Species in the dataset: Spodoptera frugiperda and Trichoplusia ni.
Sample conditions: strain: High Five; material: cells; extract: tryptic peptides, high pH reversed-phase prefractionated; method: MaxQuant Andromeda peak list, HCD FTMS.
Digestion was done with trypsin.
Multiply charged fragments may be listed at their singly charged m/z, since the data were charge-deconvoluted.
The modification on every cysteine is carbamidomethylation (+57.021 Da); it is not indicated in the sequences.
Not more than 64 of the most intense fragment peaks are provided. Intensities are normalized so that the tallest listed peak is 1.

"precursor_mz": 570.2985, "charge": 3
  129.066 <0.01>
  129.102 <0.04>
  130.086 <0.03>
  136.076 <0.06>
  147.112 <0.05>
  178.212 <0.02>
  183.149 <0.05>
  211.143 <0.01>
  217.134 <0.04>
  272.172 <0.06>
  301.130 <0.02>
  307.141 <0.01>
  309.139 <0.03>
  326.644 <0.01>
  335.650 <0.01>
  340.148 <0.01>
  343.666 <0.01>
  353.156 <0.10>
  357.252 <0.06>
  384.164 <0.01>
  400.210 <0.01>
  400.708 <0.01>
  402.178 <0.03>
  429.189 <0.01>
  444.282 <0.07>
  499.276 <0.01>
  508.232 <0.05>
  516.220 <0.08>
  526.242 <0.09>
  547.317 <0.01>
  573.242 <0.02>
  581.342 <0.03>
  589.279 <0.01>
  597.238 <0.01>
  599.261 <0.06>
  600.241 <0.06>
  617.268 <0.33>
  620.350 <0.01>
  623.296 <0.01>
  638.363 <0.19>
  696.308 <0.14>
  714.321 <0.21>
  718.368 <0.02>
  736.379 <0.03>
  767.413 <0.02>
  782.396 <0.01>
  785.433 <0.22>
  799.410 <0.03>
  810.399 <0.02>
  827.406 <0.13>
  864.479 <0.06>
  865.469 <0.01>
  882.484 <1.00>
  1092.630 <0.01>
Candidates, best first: {"TNHYTPLPFGHSPLK": 0.99}
Mods: none; Chemical formula: C80H117N21O21; Explained intensity: 88%
Peak identities: 147.112 [y1 +K]; 357.252 [y3 +PL]; 444.282 [y4 +S]; 581.342 [y5 +H]; 638.363 [y6 +G]; 785.433 [y7 +F]; 882.484 [y8 +P]; 1092.630 [y10 +PL]; 353.156 [b3 +TNH]; 516.220 [b4 +Y]; 617.268 [b5 +T]; 309.139 [b5(2+)]; 714.321 [b6 +P]; 827.406 [b7 +L]; 129.102 [y1-H2O]; 130.086 [y1-NH3]; 620.350 [y6-H2O]; 864.479 [y8-H2O]; 599.261 [b5-H2O]; 600.241 [b5-NH3]; 696.308 [b6-H2O]; 799.410 [a7]; 183.149 [int(PL-CO)]; 211.143 [int(PL)]; 301.130 [int(HY)]; 384.164 [int(HYT-H2O)]; 402.178 [int(HYT)]; 429.189 [int(FGHS)]; 526.242 [int(PFGHS)]; 623.296 [int(PFGHSP)]; 136.076 [imm Y]